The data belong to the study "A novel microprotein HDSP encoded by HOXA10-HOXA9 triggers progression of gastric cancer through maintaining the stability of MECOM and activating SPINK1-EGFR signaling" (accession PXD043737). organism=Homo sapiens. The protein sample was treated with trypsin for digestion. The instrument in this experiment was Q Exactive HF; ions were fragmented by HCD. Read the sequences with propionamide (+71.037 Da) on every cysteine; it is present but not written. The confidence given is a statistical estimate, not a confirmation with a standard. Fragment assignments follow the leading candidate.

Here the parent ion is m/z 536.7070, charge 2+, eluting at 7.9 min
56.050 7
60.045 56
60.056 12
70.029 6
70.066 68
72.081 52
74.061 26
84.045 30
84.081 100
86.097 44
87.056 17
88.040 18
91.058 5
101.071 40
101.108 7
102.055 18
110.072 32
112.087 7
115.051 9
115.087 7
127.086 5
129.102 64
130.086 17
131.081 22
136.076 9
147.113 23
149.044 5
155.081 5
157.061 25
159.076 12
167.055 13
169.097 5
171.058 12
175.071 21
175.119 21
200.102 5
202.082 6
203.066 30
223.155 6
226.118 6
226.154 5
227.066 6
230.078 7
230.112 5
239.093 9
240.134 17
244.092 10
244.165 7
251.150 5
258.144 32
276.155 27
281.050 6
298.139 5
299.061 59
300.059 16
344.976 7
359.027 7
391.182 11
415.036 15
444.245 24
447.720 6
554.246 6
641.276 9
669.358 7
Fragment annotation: 147.113 is y1 +K, 276.155 is y2 +E, 391.182 is y3 +D, 554.246 is y4 +Y, 641.276 is y5 +S, 203.066 is b2 +SD, 129.102 is y1-H2O, 130.086 is y1-NH3, 258.144 is y2-H2O, 60.045 is a1, 175.071 is a2, 84.045 is imm(E-H2O), 84.081 is imm(K-NH3), 87.056 is imm(N), 88.040 is imm(D), 101.108 is imm(K), 102.055 is imm(E), 136.076 is imm(Y)
Peptide matches:
1) SDDNSYDEK - 0.99
Elemental formula: C42H61N11O22
Calculated mass: 1071.3993 Da
Mass error: +0.2 ppm
Backbone bonds with an ion: 6 of 8
Species: Homo sapiens
Observed mass: 1071.399 Da
Order taken from the database: S1-D2, D3-N4